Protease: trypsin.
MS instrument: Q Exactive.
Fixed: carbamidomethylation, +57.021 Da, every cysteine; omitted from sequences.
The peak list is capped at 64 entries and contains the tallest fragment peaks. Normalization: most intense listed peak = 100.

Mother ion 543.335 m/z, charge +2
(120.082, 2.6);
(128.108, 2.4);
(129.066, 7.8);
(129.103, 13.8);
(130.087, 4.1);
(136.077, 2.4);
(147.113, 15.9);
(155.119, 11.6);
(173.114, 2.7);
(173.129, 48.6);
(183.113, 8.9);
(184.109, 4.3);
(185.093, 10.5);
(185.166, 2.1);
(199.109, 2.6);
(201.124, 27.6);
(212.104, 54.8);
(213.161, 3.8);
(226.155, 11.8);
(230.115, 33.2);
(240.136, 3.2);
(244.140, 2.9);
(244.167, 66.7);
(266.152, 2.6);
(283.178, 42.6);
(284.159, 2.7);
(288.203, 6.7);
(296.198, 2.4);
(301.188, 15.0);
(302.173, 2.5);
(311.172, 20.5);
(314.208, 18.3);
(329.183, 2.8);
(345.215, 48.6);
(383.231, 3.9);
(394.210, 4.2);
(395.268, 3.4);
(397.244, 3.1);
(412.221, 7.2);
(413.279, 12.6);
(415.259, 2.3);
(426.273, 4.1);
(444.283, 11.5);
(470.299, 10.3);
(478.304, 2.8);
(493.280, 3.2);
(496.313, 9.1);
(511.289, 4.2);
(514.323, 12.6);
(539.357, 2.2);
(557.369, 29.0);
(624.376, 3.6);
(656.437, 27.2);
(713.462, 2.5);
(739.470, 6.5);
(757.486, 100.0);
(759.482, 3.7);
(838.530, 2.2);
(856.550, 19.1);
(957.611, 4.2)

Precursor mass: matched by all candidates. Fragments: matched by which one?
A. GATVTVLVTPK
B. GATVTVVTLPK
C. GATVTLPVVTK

Option A. A count of matched b and y ions gives 12 for A, 10 for B and 8 for C.

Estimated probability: 99%
Annotated peaks:
- y7, 757.486
- y2, 244.167
- b3-H2O, 212.104
- internal TV-CO, 173.129
- y3, 345.215
- b3, 230.115
- y5, 557.369
- internal TV, 201.124
- y6, 656.437
- b4-H2O, 311.172
- y8, 856.550
- internal TVL, 314.208
- y1, 147.113
- a4, 301.188
- y1-H2O, 129.103
- internal VTVL, 413.279
- y2-H2O, 226.155
- y4, 444.283
- y9-H2O^2+, 470.299
- internal TV-H2O, 183.113
- b2, 129.066
- b5-H2O, 412.221
- y7-H2O, 739.470
- b6-H2O, 511.289
- y9, 957.611
- y4-H2O, 426.273
- y1-NH3, 130.087
- internal VL, 213.161
- b7-H2O, 624.376
- b4, 329.183
- internal TP, 199.109
- internal TVT, 302.173
- internal TVL-H2O, 296.198
- y5-H2O, 539.357
- internal VL-CO, 185.166